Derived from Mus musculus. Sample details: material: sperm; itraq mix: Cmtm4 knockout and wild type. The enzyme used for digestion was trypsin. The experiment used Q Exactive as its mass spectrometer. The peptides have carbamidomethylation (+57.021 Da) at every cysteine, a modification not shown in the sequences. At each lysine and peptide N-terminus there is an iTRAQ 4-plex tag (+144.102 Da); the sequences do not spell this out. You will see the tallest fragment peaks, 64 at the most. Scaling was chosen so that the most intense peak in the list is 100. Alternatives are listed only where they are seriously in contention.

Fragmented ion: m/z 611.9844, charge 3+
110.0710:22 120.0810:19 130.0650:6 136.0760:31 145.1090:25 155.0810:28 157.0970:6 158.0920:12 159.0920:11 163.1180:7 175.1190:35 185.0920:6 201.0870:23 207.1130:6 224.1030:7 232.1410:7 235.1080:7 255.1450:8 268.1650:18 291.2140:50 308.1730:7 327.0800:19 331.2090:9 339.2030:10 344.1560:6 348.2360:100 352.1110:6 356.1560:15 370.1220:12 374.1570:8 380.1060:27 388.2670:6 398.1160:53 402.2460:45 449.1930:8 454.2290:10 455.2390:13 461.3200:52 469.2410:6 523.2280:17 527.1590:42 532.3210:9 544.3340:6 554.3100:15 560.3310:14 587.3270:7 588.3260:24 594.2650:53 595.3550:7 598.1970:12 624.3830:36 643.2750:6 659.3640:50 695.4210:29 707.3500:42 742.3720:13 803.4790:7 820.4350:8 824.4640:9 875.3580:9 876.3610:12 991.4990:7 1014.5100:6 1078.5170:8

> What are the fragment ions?
- 145.1090: whole tag
- 158.0920: y1-NH3
- 159.0920: imm(W)
- 175.1190: y1
- 232.1410: b1
- 331.2090: b2
- 356.1560: internal-PSGN
- 402.2460: b3
- 469.2410: internal-PSGNL
- 523.2280: y4
- 560.3310: a4
- 588.3260: b4
- 594.2650: y5
- 659.3640: b5
- 707.3500: y6
- 820.4350: y7
- 991.4990: y9
- 1014.5100: b9

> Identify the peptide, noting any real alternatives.
SVAWAPSGNLLATCSR
Conf.: 99%